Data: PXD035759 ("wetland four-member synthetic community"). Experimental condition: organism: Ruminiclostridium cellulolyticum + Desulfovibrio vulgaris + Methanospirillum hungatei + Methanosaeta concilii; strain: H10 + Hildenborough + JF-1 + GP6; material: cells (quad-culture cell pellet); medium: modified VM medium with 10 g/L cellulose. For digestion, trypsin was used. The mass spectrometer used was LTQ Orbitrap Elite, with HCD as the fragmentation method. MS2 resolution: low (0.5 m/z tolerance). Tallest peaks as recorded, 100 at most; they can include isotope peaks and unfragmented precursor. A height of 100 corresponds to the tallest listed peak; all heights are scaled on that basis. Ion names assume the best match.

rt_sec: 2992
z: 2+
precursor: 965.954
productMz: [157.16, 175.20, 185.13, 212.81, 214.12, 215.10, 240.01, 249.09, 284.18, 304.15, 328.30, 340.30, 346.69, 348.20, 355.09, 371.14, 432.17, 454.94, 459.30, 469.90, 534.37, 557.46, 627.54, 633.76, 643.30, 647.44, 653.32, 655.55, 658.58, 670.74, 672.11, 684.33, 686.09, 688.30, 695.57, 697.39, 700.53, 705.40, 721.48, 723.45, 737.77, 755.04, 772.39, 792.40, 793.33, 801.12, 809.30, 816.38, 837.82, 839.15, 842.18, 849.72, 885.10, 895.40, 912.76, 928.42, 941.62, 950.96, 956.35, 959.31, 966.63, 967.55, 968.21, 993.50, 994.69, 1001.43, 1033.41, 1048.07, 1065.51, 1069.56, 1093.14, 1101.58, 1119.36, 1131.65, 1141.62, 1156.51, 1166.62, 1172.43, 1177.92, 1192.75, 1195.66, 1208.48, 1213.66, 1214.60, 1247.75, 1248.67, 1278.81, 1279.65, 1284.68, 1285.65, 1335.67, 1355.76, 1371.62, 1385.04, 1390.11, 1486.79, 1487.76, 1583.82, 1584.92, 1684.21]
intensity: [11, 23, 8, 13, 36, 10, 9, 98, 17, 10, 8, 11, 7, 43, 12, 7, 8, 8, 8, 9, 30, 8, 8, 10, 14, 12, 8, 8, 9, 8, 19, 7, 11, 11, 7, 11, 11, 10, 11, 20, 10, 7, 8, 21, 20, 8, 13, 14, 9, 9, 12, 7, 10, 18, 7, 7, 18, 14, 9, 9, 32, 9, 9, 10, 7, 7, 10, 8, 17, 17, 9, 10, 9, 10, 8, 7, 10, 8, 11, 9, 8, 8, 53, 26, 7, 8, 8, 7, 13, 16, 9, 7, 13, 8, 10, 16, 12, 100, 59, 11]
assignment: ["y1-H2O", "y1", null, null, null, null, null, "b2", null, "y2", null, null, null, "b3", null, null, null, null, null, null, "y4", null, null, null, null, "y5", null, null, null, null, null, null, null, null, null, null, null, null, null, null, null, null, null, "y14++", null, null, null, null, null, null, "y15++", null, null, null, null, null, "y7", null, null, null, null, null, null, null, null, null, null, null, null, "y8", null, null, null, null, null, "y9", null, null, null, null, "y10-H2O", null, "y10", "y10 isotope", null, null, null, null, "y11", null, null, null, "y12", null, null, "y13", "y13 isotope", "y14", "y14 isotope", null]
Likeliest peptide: TM(+15.99)VPDSAGSQFFIMVER (0.99)
Modifications: oxidation on M2 | Molecular formula: C84H131N21O27S2 | Backbone bonds with an ion: 13 of 16 | Protein match: Peptidyl-prolyl cis-trans isomerase (Ccel_1402, B8I1F8)